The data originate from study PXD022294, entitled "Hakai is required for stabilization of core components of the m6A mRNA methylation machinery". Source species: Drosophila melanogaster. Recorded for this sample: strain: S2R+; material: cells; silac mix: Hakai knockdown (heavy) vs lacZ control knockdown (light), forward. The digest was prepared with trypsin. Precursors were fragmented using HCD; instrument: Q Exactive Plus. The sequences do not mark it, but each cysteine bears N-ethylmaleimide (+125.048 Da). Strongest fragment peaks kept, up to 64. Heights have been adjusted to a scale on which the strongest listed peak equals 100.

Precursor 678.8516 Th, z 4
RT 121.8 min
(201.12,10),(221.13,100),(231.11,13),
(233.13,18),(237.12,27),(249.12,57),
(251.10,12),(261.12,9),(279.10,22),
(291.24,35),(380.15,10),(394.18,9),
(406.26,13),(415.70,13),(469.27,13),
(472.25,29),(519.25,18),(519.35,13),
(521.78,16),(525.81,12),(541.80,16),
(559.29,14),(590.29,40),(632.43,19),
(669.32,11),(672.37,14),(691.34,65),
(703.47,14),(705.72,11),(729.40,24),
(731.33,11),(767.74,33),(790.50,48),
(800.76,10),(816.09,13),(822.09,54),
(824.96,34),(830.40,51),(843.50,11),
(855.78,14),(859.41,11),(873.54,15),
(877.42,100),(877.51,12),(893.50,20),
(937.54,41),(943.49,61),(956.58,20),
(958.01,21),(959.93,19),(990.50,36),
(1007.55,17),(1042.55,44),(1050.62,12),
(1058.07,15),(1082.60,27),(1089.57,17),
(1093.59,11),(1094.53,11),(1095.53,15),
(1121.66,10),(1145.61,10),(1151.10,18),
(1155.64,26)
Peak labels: 201.12 -> int. TV, 221.13 -> a2, 231.11 -> b2-18, 249.12 -> b2, 251.10 -> int. YD-28, 279.10 -> int. YD, 291.24 -> y2, 380.15 -> int. TYD, 394.18 -> b3-18, 406.26 -> y3, 469.27 -> y8^2+, 519.35 -> y4, 525.81 -> y9^2+, 632.43 -> y5, 703.47 -> y6, 705.72 -> y19^3+, 729.40 -> y20^3+, 767.74 -> y21^3+, 790.50 -> y7, 822.09 -> y22^3+, 824.96 -> y15^2+, 855.78 -> y23^3+, 873.54 -> y8-64, 893.50 -> y16^2+, 937.54 -> y8, 958.01 -> y17^2+, 1007.55 -> y18^2+, 1050.62 -> y9, 1058.07 -> y19^2+, 1093.59 -> y20^2+, 1121.66 -> y10, 1151.10 -> y21^2+
Sequence: FTYDATVEHPSELTALM(+15.99)SALIDK(+8.01)K(+8.01)
Posterior probability: 99%
Modifications: oxidation on M17, a heavy SILAC label on K23 and a heavy SILAC label on K24
Mass error: +2.7 ppm
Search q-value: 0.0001
Measured neutral mass: 2711.377 Da